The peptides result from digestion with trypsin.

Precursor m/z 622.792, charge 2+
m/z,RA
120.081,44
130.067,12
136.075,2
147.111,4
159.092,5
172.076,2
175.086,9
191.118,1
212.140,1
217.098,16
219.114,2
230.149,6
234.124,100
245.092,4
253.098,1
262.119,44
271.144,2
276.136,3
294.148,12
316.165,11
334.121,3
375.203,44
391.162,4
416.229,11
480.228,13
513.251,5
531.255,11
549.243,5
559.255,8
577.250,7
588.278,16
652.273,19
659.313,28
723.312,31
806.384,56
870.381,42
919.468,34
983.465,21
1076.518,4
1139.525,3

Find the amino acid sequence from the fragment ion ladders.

Neutral mass 1243.569 Da (precursor m/z 622.792, 2+).

y series, C-terminal residue first, counted from water plus a proton (19.018):
y1 147.111: +128.093 = K
y2 294.148: +147.037 = M(+15.99)
y3 480.228: +186.080 = W
y5 652.273: +172.045 = maybe D + G; order not shown
y6 723.312: +71.039 = A
y7 870.381: +147.069 = F
y8 983.465: +113.084 = L/I
Step from the final y ion to the whole peptide (MH+): 261.11 = maybe F + N; order not shown

Starting from a proton (1.007), the b series reads from the N-terminus:
b2 262.119: +261.112 = maybe F + N; order not shown
b3 375.203: +113.084 = L/I

These singly charged ions give only part of the sequence: [261.112 Da]LFA[172.045 Da]WM(ox)K. Read L as L or I.

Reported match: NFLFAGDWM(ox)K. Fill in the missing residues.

NF accounts for the 261.112 gap (calc. 261.111).
GD accounts for the 172.045 gap (calc. 172.048).
The peptide's calculated mass is 1243.570 Da.

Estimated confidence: 99%
Matched peaks:
120.08 → imm F
147.11 → y1
159.09 → imm W
191.12 → int(FA-CO)
219.11 → int(FA)
230.15 → y2-CH4SO
234.12 → a2
245.09 → b2-NH3
262.12 → b2
276.14 → y2-H2O
294.15 → y2
334.12 → int(WM(ox))
375.20 → b3
391.16 → int(FAGD)
416.23 → y3-CH4SO
480.23 → y3
531.26 → y4-CH4SO
577.25 → y4-H2O
588.28 → y5-CH4SO
652.27 → y5
659.31 → y6-CH4SO
723.31 → y6
806.38 → y7-CH4SO
870.38 → y7
919.47 → y8-CH4SO
983.47 → y8